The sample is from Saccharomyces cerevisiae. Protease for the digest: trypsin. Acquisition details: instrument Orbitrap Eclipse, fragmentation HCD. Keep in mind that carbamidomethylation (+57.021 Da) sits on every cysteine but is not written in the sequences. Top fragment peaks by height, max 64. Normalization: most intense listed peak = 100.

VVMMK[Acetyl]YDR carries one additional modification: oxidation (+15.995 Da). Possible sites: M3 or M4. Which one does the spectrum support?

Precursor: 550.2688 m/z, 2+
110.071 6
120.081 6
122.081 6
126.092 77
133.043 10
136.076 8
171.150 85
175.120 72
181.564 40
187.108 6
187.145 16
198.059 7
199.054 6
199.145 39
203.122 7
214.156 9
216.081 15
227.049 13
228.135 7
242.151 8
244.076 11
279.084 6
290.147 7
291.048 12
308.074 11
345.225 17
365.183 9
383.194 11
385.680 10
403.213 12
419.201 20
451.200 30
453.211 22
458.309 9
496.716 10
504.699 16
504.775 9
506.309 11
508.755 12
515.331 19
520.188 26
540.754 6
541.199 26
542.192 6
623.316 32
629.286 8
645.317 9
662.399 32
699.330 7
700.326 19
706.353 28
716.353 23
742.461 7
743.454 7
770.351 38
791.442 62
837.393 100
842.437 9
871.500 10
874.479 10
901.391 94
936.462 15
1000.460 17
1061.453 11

Ion evidence (y5++ at 385.680 and y5+ at 770.351) fits M4, not M3. The modification sits at M4, so the peptide is VVMM[Oxidation]K[Acetyl]YDR.

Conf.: very strong, 99%
What each peak is: y1+ 175.12, y2+ 290.15, y3+ 453.21, y4+ 623.32, y5+ 770.35, y5++ 385.68, y6+ 901.39, y6++ 451.20, y7+ 1000.46, b2+ 199.15, y5-CH4SO+ 706.35, y6-CH4SO+ 837.39, y6-CH4SO++ 419.20, y7-CH4SO+ 936.46, a2+ 171.15, K(ac)-NH3 immonium 126.09, Y immonium 136.08